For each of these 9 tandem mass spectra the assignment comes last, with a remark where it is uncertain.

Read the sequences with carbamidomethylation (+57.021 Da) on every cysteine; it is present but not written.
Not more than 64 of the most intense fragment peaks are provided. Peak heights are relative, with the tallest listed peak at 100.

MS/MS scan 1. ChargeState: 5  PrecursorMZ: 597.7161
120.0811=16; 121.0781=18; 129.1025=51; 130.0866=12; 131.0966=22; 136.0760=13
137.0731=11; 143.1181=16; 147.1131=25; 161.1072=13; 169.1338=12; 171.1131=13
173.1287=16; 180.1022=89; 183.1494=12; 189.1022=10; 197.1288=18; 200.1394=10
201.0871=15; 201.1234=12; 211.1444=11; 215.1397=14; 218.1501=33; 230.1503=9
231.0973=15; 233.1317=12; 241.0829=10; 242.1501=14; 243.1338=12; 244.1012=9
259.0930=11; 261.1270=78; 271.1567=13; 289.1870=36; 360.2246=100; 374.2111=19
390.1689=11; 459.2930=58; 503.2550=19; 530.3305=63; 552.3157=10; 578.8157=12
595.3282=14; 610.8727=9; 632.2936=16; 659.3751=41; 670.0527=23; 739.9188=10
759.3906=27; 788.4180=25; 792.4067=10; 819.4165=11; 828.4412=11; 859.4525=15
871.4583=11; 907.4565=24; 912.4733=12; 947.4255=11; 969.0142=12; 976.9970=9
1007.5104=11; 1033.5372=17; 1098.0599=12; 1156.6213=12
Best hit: IM[Oxidation]LEEETDPLKKADAKPSLAEEAVAAAK
Match confidence: 99%
Modifications: oxidation on M2 | Backbone bonds with an ion: 15 of 27 | Protein's organism: Arabidopsis thaliana | Observed mass: 2983.544 Da
Explained peaks:
147.1131	y_1
218.1501	y_2
289.1870	y_3
360.2246	y_4
459.2930	y_5
230.1503	y_5 2+
530.3305	y_6
659.3751	y_7
788.4180	y_8
859.4525	y_9
1156.6213	y_12
578.8157	y_12 2+
670.0527	y_20 3+
261.1270	b_2
374.2111	b_3
503.2550	b_4
632.2936	b_5
129.1025	y_1-H2O
130.0866	y_1-NH3
200.1394	y_2-H2O
201.1234	y_2-NH3
197.1288	b_2-CH4SO
233.1317	a_2
143.1181	internal-AV-CO
171.1131	internal-AV
183.1494	internal-PL-CO
201.0871	internal-AE
211.1444	internal-PL
215.1397	internal-LE-CO
231.0973	internal-ET
241.0829	internal-EE-H2O
242.1501	internal-AVA
243.1338	internal-LE
259.0930	internal-EE
390.1689	internal-M[Oxidation]LE

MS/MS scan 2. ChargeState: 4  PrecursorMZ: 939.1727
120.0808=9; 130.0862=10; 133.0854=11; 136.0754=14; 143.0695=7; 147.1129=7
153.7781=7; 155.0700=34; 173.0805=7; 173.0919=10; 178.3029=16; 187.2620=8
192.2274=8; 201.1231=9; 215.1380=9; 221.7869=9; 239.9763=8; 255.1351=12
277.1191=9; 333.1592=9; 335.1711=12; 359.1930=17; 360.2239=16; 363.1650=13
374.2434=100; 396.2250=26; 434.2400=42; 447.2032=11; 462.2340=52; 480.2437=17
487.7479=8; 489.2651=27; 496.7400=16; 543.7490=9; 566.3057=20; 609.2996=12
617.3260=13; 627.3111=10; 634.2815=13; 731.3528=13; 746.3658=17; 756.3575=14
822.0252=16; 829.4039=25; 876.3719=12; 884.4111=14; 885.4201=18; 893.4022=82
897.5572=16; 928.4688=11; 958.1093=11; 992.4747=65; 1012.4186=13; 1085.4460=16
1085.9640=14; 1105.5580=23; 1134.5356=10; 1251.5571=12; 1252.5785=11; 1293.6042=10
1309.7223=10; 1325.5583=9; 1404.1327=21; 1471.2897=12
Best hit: not identified
Observed mass: 3752.662 Da

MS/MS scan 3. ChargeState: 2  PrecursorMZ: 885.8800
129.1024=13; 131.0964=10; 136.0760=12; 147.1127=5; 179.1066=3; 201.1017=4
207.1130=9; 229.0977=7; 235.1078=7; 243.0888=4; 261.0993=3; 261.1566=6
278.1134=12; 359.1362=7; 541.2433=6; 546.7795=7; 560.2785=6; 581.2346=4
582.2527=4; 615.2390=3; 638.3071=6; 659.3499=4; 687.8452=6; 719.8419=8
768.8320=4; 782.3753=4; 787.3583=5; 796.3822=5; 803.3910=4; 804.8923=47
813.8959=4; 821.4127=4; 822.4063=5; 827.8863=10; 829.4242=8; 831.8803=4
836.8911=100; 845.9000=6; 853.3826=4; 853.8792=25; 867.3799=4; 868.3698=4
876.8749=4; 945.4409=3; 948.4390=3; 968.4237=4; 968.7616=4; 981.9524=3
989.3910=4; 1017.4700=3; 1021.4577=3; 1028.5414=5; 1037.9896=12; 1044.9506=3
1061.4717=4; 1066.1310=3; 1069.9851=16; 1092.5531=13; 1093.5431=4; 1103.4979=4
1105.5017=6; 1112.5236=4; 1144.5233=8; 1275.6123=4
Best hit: not identified
Observed mass: 1769.745 Da

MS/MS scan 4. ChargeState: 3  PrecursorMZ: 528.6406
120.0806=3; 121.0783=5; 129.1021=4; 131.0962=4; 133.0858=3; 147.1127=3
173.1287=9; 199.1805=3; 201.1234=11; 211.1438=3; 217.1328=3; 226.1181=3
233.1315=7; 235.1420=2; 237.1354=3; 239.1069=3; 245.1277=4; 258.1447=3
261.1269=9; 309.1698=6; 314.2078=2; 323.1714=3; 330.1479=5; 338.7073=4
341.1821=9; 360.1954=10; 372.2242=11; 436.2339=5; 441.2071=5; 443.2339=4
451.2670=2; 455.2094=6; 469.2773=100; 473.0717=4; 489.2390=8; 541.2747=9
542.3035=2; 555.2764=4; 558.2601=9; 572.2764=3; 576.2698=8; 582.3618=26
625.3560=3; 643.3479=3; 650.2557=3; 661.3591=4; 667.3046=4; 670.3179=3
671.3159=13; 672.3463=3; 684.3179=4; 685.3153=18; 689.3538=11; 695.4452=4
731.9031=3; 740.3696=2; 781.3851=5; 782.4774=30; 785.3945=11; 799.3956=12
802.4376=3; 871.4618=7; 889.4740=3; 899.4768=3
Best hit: M[Oxidation]IVESLISIIPPQK
Match confidence: 99%
Modifications: oxidation on M1 | Backbone bonds with an ion: 11 of 13 | Protein's organism: Arabidopsis thaliana | Observed mass: 1582.900 Da
Explained peaks:
147.1127	y_1
372.2242	y_3
469.2773	y_4
235.1420	y_4 2+
582.3618	y_5
695.4452	y_6
782.4774	y_7
261.1269	b_2
360.1954	b_3
489.2390	b_4
576.2698	b_5
689.3538	b_6
802.4376	b_7
889.4740	b_8
129.1021	y_1-H2O
258.1447	y_2-NH3
451.2670	y_4-H2O
558.2601	b_5-H2O
625.3560	b_6-CH4SO
871.4618	b_8-H2O
233.1315	a_2
661.3591	a_6
173.1287	internal-SL-CO
201.1234	internal-SL
211.1438	internal-IP
226.1181	internal-PQ
314.2078	internal-SLI
323.1714	internal-PPQ

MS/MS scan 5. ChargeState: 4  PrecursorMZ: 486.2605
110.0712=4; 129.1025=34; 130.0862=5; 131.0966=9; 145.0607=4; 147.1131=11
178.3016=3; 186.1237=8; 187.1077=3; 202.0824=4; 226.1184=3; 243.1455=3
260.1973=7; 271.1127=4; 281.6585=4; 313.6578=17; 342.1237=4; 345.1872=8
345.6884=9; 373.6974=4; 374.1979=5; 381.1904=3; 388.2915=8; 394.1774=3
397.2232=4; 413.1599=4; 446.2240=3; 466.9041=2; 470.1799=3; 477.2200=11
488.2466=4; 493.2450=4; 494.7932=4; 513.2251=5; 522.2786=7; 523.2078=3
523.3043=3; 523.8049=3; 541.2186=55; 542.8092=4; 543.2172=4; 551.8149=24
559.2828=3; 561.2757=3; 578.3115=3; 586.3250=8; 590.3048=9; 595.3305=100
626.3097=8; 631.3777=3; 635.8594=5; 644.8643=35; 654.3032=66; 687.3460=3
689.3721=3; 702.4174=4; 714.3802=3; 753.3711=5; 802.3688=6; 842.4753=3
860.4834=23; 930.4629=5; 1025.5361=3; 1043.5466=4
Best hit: M[Oxidation]GHAGAIVSGGKGTAQDKIK
Match confidence: 99%
Modifications: oxidation on M1 | Backbone bonds with an ion: 15 of 19 | Observed mass: 1941.013 Da
Explained peaks:
147.1131	y_1
260.1973	y_2
388.2915	y_3
631.3777	y_5
702.4174	y_6
860.4834	y_8
494.7932	y_9 2+
523.3043	y_10 2+
551.8149	y_11 2+
595.3305	y_12 2+
397.2232	y_12 3+
644.8643	y_13 2+
342.1237	b_3
413.1599	b_4
470.1799	b_5
541.2186	b_6
271.1127	b_6 2+
654.3032	b_7
753.3711	b_8
129.1025	y_1-H2O
130.0862	y_1-NH3
842.4753	y_8-H2O
542.8092	y_11-H2O 2+
586.3250	y_12-H2O 2+
635.8594	y_13-H2O 2+
477.2200	b_6-CH4SO
523.2078	b_6-H2O
590.3048	b_7-CH4SO
689.3721	b_8-CH4SO
561.2757	b_13-H2O 2+
513.2251	a_6
626.3097	a_7
145.0607	internal-SG
186.1237	internal-GK
187.1077	internal-VS
202.0824	internal-SGG
243.1455	internal-GGK
110.0712	H immonium
523.8049	y_10 2+ isotope

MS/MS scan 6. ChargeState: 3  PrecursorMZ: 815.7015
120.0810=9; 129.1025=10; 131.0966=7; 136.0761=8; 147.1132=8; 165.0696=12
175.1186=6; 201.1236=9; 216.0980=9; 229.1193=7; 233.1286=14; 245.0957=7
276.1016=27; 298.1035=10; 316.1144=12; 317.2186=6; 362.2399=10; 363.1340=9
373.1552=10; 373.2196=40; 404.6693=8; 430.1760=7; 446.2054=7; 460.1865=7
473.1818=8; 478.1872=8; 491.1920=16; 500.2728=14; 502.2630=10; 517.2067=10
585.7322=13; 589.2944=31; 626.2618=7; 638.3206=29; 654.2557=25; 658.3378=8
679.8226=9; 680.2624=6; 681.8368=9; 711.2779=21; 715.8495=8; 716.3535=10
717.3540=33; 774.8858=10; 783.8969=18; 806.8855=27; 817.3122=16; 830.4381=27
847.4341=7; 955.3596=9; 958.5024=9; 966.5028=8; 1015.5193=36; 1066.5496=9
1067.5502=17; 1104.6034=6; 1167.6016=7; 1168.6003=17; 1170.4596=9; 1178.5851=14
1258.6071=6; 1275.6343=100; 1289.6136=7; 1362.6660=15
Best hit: M[Oxidation]QSQYGPM[Oxidation]QSPYGQLQSEPTR
Match confidence: 99%
Modifications: oxidation on M1 and oxidation on M8 | Backbone bonds with an ion: 17 of 20 | Observed mass: 2444.083 Da
Explained peaks:
175.1186	y_1
373.2196	y_3
502.2630	y_4
589.2944	y_5
717.3540	y_6
830.4381	y_7
958.5024	y_8
1015.5193	y_9
1178.5851	y_10
1275.6343	y_11
638.3206	y_11 2+
1362.6660	y_12
681.8368	y_12 2+
276.1016	b_2
363.1340	b_3
491.1920	b_4
654.2557	b_5
711.2779	b_6
955.3596	b_8
1170.4596	b_10
1258.6071	y_11-NH3
473.1818	b_4-H2O
626.2618	a_5
216.0980	internal-QS
245.0957	internal-PM[Oxidation]
373.1552	internal-PM[Oxidation]Q
430.1760	internal-GPM[Oxidation]Q
446.2054	internal-QYGP
460.1865	internal-PM[Oxidation]QS
136.0761	Y immonium

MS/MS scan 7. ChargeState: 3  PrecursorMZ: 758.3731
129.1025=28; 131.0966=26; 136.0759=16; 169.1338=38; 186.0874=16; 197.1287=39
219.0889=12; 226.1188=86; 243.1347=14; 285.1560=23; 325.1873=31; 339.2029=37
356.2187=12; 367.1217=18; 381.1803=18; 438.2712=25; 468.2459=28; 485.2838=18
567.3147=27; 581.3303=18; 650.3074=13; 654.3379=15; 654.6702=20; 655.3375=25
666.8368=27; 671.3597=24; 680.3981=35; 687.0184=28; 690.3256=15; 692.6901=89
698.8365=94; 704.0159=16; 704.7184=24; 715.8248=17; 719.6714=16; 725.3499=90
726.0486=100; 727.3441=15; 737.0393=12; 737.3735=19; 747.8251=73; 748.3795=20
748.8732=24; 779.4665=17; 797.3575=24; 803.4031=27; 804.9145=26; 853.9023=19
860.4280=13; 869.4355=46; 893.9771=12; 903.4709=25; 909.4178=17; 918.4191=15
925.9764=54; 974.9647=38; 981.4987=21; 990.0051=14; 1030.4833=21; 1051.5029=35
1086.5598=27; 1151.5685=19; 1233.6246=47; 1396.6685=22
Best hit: no reliable match
Observed mass: 2272.097 Da

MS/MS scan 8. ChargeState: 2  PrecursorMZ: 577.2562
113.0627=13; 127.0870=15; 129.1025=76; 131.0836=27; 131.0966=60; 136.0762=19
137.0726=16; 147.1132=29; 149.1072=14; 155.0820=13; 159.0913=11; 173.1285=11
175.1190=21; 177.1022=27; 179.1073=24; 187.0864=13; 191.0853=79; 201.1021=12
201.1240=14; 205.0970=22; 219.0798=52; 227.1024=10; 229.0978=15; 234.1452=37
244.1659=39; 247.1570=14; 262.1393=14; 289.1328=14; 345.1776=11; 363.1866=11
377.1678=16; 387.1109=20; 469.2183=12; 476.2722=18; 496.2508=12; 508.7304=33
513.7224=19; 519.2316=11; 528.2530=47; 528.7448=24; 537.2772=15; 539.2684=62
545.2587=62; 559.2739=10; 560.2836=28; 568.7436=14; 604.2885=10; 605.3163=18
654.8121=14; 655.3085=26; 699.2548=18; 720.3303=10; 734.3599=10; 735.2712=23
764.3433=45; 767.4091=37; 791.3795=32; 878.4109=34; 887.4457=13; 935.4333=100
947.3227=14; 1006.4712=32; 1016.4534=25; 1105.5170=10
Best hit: M[Oxidation]AGSGEELESK
Match confidence: 99%
Modifications: oxidation on M1 | Backbone bonds with an ion: 10 of 10 | Protein's organism: Arabidopsis thaliana | Observed mass: 1152.498 Da
Explained peaks:
147.1132	y_1
234.1452	y_2
363.1866	y_3
476.2722	y_4
605.3163	y_5
734.3599	y_6
791.3795	y_7
878.4109	y_8
935.4333	y_9
1006.4712	y_10
219.0798	b_2
129.1025	y_1-H2O
345.1776	y_3-H2O
155.0820	b_2-CH4SO
191.0853	a_2
545.2587	precursor-CH4SO 2+
568.7436	precursor-NH3 2+

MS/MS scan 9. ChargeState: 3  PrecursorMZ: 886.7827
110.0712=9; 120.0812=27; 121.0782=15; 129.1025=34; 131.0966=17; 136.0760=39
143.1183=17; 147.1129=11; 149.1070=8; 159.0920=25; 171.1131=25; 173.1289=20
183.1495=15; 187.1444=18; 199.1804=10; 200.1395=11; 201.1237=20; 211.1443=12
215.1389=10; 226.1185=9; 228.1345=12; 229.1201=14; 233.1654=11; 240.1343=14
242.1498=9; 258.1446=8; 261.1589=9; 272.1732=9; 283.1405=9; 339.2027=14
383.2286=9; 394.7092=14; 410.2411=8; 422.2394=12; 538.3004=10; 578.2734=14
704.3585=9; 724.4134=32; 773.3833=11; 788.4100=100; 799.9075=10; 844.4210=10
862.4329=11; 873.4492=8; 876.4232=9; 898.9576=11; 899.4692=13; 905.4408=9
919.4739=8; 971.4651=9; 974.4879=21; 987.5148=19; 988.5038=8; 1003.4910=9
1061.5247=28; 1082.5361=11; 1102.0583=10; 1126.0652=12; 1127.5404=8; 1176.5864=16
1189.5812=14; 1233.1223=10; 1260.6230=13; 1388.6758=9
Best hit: none found
Observed mass: 2657.326 Da

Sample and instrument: Taxon: Arabidopsis thaliana. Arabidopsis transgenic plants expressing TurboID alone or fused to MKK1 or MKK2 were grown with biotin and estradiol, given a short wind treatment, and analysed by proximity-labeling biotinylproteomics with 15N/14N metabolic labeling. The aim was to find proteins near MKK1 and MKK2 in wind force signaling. Mass spectrometer used: Orbitrap Fusion Lumos.